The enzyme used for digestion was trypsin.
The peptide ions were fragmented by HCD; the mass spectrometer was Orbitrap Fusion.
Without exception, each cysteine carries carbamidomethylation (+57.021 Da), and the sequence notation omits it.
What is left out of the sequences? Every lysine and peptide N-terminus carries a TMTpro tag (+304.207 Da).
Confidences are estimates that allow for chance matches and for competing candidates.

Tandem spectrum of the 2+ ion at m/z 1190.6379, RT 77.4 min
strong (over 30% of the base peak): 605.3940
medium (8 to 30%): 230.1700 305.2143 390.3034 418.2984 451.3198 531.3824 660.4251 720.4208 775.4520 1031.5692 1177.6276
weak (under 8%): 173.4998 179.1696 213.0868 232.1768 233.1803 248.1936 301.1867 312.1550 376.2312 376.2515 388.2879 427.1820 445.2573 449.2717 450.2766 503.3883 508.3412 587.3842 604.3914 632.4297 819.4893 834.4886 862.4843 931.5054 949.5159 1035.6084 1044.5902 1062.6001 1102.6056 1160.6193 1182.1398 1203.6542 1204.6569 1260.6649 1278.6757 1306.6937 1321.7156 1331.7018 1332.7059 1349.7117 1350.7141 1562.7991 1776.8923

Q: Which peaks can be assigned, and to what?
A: 451.3198 [y1 +K]; 508.3412 [y2 +G]; 605.3940 [y3 +P]; 720.4208 [y4 +D]; 819.4893 [y5 +V]; 1031.5692 [y7 +PD]; 1102.6056 [y8 +A]; 1203.6542 [y9 +T]; 418.2984 [b1 +L]; 531.3824 [b2 +L]; 660.4251 [b3 +E]; 775.4520 [b4 +D]; 862.4843 [b5 +S]; 949.5159 [b6 +S]; 1062.6001 [b7 +L]; 1177.6276 [b8 +D]; 1278.6757 [b9 +T]; 1349.7117 [b10 +A]; 587.3842 [y3-H2O]; 931.5054 [b6-H2O]; 1044.5902 [b7-H2O]; 1260.6649 [b9-H2O]; 1331.7018 [b10-H2O]; 390.3034 [a1]; 503.3883 [a2]; 632.4297 [a3]; 834.4886 [a5]; 1321.7156 [a10]; 213.0868 [internal PD]; 312.1550 [internal PDV]; 427.1820 [internal PDVD]; 305.2143 [whole tag]; 1204.6569 [y9 M+1]; 1332.7059 [b10-H2O M+1]; 1350.7141 [b10 M+1]

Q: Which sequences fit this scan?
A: LLEDSSLDTAPDVDPGK
Confidence in the match: confident, 99%

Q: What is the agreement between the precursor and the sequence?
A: Error in ppm: -2.3 (calculated m/z 1190.6406).

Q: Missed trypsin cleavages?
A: No site was missed.